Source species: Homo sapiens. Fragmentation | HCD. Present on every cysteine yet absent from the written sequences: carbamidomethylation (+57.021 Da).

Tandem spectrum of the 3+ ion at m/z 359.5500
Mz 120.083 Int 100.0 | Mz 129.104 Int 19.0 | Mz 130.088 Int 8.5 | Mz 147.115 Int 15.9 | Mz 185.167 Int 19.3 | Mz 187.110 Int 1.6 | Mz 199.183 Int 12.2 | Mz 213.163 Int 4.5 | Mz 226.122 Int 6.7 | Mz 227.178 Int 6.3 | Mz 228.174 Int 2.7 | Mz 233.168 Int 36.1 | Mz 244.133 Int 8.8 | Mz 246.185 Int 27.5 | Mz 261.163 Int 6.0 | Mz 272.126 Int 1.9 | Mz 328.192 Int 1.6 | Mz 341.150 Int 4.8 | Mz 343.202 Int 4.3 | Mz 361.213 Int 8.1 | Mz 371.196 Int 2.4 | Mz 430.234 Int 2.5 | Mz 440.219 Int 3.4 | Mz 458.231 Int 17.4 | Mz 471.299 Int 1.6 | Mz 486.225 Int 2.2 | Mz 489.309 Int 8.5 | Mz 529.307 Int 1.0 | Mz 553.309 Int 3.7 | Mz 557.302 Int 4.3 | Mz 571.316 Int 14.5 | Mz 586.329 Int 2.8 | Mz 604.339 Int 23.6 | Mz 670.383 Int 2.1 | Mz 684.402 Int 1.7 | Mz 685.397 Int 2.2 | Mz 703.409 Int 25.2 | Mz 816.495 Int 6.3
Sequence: FILVDKDVK
ID confidence: 90%
Modified residues: none | Monoisotopic mass: 1075.6277 Da | Mass error: +0.4 ppm | Protein: Fructose-1,6-bisphosphatase 1 (FBP1, P09467) | Protein's organism: Homo sapiens | Precursor neutral mass: 1075.628 Da | Stretches of unproven order: F1-I2
Fragment assignments:
mz,ion
147.115,y(1) +K
246.185,y(2) +V
361.213,y(3) +D
489.309,y(4) +K
604.339,y(5) +D
703.409,y(6) +V
816.495,y(7) +L
261.163,b(2) +FI
129.104,y(1)-H2O
130.088,y(1)-NH3
228.174,y(2)-H2O
343.202,y(3)-H2O
471.299,y(4)-H2O
586.329,y(5)-H2O
685.397,y(6)-H2O
233.168,a(2)
185.167,internal LV-CO
199.183,internal IL-CO
213.163,internal LV
227.178,internal IL
244.133,internal DK
328.192,internal LVD
458.231,internal VDKD
120.083,imm(F)